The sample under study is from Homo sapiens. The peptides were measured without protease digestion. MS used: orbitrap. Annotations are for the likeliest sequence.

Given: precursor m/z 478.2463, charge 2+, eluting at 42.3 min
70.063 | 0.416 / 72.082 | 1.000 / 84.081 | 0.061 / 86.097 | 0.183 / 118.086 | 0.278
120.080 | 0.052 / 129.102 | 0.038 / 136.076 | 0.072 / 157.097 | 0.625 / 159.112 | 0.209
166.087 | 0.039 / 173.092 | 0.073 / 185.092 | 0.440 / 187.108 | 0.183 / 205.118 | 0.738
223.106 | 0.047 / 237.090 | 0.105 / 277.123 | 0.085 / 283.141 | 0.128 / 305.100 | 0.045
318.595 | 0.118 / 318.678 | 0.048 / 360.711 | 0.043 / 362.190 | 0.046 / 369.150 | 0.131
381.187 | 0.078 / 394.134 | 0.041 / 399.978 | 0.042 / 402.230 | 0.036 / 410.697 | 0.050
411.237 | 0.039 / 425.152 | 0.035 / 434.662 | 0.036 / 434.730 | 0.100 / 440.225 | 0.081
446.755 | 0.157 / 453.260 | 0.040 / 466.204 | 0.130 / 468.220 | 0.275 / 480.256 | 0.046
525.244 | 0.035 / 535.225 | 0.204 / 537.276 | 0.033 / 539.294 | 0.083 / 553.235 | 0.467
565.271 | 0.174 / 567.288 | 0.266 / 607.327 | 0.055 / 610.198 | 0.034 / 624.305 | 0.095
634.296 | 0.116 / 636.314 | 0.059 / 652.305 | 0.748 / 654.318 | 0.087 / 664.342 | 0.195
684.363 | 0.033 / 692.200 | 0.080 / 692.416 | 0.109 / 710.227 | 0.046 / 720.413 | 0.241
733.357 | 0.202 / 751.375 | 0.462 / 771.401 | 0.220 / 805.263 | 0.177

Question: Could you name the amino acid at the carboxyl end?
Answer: Valine [V].

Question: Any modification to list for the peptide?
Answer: No, none to report.

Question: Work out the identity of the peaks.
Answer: 72.082 is imm V, 652.305 is b7, 205.118 is y2, 157.097 is a2, 553.235 is b6, 751.375 is b8, 185.092 is b2, 118.086 is y1, 771.401 is y8, 535.225 is b6-H2O, 733.357 is b8-H2O, 187.108 is y2-H2O, 565.271 is internal PSGSHV, 369.150 is internal SGSH, 466.204 is internal PSGSH, 634.296 is b7-H2O, 434.730 is y9 2+, 277.123 is b6 2+, 381.187 is internal GSHV, 410.697 is b9-H2O 2+, 525.244 is a6, 684.363 is y7

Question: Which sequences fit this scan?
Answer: SPSGSHVVSV
How sure: 0.98
Runners-up: n/a

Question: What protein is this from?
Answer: Autophagy-related protein 16-1 (ATG16L1, Q676U5), residues 586 to 595.

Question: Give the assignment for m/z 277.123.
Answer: At m/z 277.123: b6 2+, corresponding to the first 6 residues (SPSGSH), charge 2+.

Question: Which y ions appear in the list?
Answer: y1, y2, y7, y8 and y9.

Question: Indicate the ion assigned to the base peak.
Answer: That peak, m/z 72.082, is imm V: the immonium ion of valine.